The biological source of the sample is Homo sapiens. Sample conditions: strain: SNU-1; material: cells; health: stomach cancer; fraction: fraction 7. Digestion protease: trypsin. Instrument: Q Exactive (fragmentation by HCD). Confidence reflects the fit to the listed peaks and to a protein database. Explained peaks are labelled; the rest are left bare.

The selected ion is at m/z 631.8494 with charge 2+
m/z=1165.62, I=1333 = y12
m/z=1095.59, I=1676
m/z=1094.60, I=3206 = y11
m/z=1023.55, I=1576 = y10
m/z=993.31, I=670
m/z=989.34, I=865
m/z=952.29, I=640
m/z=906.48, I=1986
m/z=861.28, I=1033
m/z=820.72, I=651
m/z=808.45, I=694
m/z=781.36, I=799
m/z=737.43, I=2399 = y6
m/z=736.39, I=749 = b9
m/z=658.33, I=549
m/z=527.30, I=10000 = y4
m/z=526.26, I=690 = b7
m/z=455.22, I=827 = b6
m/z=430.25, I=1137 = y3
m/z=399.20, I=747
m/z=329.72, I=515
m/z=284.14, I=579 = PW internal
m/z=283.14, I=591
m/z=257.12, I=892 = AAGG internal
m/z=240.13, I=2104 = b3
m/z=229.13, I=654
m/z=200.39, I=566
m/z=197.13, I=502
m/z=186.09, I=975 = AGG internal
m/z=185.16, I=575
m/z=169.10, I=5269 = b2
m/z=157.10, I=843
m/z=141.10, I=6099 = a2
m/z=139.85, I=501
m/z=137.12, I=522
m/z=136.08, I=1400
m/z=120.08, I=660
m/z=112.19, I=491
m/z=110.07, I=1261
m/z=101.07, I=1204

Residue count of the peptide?
The peptide is 13 residues long.

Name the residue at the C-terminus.
K, lysine.

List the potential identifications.
PAAGGTAPLPPWK (confidence 99%)

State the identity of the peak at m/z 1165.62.
The annotation at m/z 1165.62 is y12, which stands for the last 12 residues (AAGGTAPLPPWK), charge 1+.

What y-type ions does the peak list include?
y3, y4, y6, y10, y11 and y12.